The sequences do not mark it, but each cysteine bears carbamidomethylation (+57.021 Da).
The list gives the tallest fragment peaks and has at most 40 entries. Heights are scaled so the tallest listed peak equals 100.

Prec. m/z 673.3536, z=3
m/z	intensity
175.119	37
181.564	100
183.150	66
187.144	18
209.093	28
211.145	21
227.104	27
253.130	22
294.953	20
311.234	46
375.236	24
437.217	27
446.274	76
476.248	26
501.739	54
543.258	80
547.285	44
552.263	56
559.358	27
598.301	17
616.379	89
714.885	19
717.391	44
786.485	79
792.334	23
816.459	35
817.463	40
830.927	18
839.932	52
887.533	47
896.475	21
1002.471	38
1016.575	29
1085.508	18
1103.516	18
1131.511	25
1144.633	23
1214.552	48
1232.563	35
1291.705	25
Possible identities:
#1 [Acetyl]-SPIYSHFQETLGGLATVR (medium)
Measured neutral mass: 2017.039 Da
Fragment annotation:
- y(1)+, 175.119
- int(PI-CO), 183.150
- b(2)-H2O+, 209.093
- int(PI), 211.145
- b(2)+, 227.104
- y(3)+, 375.236
- y(4)+, 446.274
- b(8)++, 501.739
- y(5)+, 559.358
- int(PIYSH), 598.301
- y(6)+, 616.379
- y(13)++, 714.885
- y(8)+, 786.485
- y(15)-H2O++, 830.927
- y(15)++, 839.932
- y(9)+, 887.533
- y(16)++, 896.475
- b(8)+, 1002.471
- y(10)+, 1016.575
- a(9)+, 1103.516
- b(9)+, 1131.511
- y(11)+, 1144.633
- b(10)-H2O+, 1214.552
- b(10)+, 1232.563
- y(12)+, 1291.705

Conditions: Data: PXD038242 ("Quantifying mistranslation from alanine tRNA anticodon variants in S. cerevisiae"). The biological source of the sample is Saccharomyces cerevisiae. Experimental condition: material: cells; medium: medium lacking leucine and uracil. Enzyme used for proteolysis: trypsin. Fragment spectra were generated by HCD and measured on Orbitrap Eclipse.